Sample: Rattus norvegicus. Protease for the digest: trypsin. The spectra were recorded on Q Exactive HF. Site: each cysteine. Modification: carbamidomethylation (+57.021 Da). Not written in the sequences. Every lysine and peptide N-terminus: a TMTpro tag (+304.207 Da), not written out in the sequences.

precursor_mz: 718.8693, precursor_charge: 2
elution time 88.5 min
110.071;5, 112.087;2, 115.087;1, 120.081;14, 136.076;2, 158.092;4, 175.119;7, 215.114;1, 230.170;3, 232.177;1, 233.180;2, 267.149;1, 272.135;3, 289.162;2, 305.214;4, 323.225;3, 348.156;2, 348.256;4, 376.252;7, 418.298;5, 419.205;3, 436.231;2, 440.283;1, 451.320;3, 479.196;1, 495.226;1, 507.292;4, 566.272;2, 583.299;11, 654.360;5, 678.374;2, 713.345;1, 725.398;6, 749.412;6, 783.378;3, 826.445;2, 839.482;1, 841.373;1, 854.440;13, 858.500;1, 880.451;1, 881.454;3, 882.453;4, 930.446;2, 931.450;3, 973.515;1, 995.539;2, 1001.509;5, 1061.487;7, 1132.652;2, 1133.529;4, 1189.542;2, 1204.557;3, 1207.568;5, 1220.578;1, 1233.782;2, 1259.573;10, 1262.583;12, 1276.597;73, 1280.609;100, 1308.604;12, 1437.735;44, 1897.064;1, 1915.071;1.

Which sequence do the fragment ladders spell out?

Precursor m/z 718.8693, charge 2+, neutral mass 1435.724 Da.

Stepping through the y ions from the C-terminus, beginning from water plus a proton (19.018):
y1 175.119: +156.101 = R
y? 289.162: +114.043 = perhaps N, or G + G
y? 436.231: +147.069 = F
y? 583.299: +147.068 = F
y? 783.378: +200.079 = a gap that could be A + E
y? 930.446: +147.068 = F
y? 1061.487: +131.041 = M
MH+ minus the last y ion: 375.24 = A with the terminal +304.21

b ladder from the N-terminus, baseline proton = 1.007:
b1 376.252: +375.245 = A with the terminal +304.21
b2 507.292: +131.040 = M
b3 654.360: +147.068 = F
b4 725.398: +71.038 = A
b5 854.440: +129.042 = E
b6 1001.509: +147.069 = F

These steps get as far as AMFAEFF[114.043]R, leaving the gaps open.

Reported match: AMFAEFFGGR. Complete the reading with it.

The gap of 114.043 is GG, calculated 114.043.
The whole peptide comes to 1435.724 Da, against 1435.724 measured.

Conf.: 99%
Matched peaks: 112.09 [R-NH3 immonium], 120.08 [F immonium], 158.09 [y1-NH3], 175.12 [y1], 215.11 [y2-NH3], 272.14 [y3-NH3], 289.16 [y3], 305.21 [intact tag], 348.16 [internal-FAE], 348.26 [a1], 376.25 [b1], 419.21 [y4-NH3], 436.23 [y4], 479.20 [internal-MFAE], 495.23 [internal-FAEF], 507.29 [b2], 566.27 [y5-NH3], 583.30 [y5], 654.36 [b3], 725.40 [b4], 783.38 [y7], 826.45 [a5], 854.44 [b5], 930.45 [y8], 973.52 [a6], 1001.51 [b6], 1061.49 [y9]